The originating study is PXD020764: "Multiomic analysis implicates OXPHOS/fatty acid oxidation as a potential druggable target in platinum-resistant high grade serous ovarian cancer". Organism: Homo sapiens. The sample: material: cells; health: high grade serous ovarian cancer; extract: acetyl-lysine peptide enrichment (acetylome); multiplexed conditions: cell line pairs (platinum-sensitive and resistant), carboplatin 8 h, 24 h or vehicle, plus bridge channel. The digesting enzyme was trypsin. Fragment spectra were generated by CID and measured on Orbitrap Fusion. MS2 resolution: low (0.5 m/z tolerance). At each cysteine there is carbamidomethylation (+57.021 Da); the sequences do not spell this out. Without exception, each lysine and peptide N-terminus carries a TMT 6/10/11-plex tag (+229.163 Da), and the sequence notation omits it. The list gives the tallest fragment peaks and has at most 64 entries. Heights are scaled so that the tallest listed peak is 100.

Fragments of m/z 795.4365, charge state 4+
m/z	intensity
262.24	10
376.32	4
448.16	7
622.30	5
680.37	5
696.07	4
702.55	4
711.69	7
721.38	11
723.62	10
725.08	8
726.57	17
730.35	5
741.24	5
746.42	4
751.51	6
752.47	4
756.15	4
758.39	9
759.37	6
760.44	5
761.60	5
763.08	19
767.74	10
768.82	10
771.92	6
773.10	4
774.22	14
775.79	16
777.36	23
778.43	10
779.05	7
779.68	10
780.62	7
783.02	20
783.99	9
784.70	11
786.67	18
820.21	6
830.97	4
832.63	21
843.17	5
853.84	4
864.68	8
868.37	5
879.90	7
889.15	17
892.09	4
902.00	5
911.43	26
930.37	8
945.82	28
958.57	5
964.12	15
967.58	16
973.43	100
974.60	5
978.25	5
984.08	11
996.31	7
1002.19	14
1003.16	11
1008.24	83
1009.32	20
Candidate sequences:
1. DYNVTANSKLVIITAGARQQEGESR 99%
Chemical formula: C130[13C]8H230N38[15N]2O45
Calculated monoisotopic mass: 3177.7148 Da
Precursor error: +0.7 ppm
Matched intensity: 43%
Cleavages seen: 11 of 24
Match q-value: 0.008
Precursor neutral mass: 3177.717 Da
Fragment assignments:
ion	m/z
b23+++	973.43
b13++ or y24+++	945.82
b21+++	911.43
b11++	832.63
b10++ or b18+++	783.02
y19+++	763.08
y20+++	786.67
b12++	889.15
b9++	726.57
b4	721.38
y2	262.24
y14++	758.39
b22+++	930.37
y18+++	725.08
y16++	864.68
y4	448.16
b3	622.30